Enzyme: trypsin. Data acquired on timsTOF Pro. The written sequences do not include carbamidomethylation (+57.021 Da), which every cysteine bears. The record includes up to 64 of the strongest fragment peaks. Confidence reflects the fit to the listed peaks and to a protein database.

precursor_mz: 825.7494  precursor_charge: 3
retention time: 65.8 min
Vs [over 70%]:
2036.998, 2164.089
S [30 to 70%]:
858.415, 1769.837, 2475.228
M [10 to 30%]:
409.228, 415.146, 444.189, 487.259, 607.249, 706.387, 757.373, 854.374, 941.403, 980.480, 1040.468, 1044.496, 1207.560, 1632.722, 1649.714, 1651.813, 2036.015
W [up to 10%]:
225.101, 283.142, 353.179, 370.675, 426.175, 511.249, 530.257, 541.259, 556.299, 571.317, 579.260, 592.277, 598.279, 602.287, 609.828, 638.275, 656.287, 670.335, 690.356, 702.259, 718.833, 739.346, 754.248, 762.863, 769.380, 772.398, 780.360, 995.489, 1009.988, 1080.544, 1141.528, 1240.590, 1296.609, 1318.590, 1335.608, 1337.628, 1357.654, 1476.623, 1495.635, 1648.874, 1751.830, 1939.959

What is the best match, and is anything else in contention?
YFKPGLPLSMTVTVSDHDGSPAR
Assignment confidence: secure

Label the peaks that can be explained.
283.142 a2 | 487.259 y5 | 602.287 y6 | 706.387 b6 | 739.346 y7 | 780.360 y15++ | 854.374 y8 | 941.403 y9 | 1009.988 y20-H2O++ | 1040.468 y10 | 1141.528 y11 | 1240.590 y12 | 1751.830 y17-H2O | 1769.837 y17 | 1939.959 y19 | 2036.998 y20 | 2475.228 precursor

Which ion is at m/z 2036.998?
The peak at m/z 2036.998 is assigned to y20, which represents the last 20 residues (PGLPLSMTVTVSDHDGSPAR), charge 1+.

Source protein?
Complement C3-like (LOC113065133, A0A6P6M5W1, Carassius auratus), residues 366 to 388.

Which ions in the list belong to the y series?
y5, y6, y7, y8, y9, y10, y11, y12, y15, y17, y19 and y20.